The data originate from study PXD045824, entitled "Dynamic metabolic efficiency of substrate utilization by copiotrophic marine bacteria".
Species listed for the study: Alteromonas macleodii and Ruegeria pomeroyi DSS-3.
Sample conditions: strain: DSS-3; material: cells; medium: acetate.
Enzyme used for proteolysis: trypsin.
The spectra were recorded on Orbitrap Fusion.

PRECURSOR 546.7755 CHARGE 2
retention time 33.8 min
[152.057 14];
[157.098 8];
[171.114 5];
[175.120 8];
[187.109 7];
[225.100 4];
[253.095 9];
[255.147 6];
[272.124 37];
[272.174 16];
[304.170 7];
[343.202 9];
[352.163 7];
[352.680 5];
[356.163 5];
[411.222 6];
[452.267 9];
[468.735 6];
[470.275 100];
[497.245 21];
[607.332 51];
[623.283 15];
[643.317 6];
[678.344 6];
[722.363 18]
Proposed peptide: VGDVDHPTPR
ID confidence: 99%
Modified residues: none
Chemical formula: C46H73N15O16
Calculated monoisotopic mass: 1091.5360 Da
Share of listed intensity explained: 87%
Bond coverage: 8 of 9
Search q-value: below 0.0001
Species: Ruegeria pomeroyi
Observed mass: 1091.536 Da
Order not shown by the fragments: P7-T8
Ions assigned:
157.098 → b2
175.120 → y1
225.100 → internal-DH-CO
253.095 → internal-DH
255.147 → y2-NH3
272.124 → b3
272.174 → y2
304.170 → y5++
352.163 → internal-VDH
352.680 → y6-H2O++
411.222 → y7++
452.267 → y4-H2O
468.735 → y8++
470.275 → y4
497.245 → y9++
607.332 → y5
623.283 → b6
722.363 → y6